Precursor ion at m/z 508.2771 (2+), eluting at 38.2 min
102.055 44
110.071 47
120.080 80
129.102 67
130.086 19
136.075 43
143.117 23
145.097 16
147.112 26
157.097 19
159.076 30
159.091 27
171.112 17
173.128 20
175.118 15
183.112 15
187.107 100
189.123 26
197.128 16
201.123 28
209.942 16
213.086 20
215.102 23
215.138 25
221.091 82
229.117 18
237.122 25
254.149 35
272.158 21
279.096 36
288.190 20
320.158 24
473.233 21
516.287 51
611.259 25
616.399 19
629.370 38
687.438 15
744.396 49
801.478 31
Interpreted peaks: 175.118 -> y1, 516.287 -> y5, 629.370 -> y6, 744.396 -> y7, 159.076 -> b2, 272.158 -> b3, 254.149 -> b3-H2O
Sequences that fit:
#1 TGLDLGGINR: 0.99
Elemental formula: C42H74N14O15; Calculated monoisotopic mass: 1014.5458 Da; Precursor mass error: -6.1 ppm; Share of listed intensity explained: 19%; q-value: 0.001; Protein: Sushi, von Willebrand factor type A, EGF and pentraxin domain-containing protein 1-like (LOC116305366, A0A6P8IYU7); Residues: 886-895

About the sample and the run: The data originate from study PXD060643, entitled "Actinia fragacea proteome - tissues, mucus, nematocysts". The biological material was derived from Actinia fragacea. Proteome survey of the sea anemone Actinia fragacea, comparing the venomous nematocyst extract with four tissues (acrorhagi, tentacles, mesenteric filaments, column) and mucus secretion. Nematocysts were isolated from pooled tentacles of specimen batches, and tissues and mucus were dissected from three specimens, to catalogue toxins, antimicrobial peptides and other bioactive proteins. Recorded for this sample: extract: SDT buffer protein extract, trypsin digest. Protease for the digest: trypsin. Measured on Q Exactive HF (HCD).